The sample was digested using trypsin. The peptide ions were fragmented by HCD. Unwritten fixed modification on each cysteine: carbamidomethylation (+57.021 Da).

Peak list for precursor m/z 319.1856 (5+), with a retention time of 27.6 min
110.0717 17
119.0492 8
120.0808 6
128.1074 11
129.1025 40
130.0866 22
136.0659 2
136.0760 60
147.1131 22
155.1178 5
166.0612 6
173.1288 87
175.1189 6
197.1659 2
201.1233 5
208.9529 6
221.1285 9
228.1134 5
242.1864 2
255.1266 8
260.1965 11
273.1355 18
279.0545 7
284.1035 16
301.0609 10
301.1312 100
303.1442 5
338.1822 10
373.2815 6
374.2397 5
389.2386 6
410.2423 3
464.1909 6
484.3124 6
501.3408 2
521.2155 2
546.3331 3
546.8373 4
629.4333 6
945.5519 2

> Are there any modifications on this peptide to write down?
Negative.

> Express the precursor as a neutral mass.
First m/z − 1.00728, then × 5: 1590.892 Da.

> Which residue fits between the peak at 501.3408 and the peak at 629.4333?
That is a gap of 128.0925, so it matches lysine (K) (residue mass 128.0950).

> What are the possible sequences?
  SIYHYGNKKQLLK, probability 99%

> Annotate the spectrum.
110.0717 Imm-H; 129.1025 y1-H2O; 130.0866 y1-NH3; 136.0760 Imm-Y; 147.1131 y1; 173.1288 a2; 201.1233 b2; 242.1864 y2-H2O; 260.1965 y2; 273.1355 internal YH-CO; 301.1312 internal YH; 373.2815 y3; 410.2423 y10^3; 464.1909 internal YHY; 484.3124 y4-NH3; 501.3408 y4; 521.2155 internal YHYG; 546.3331 y9^2; 629.4333 y5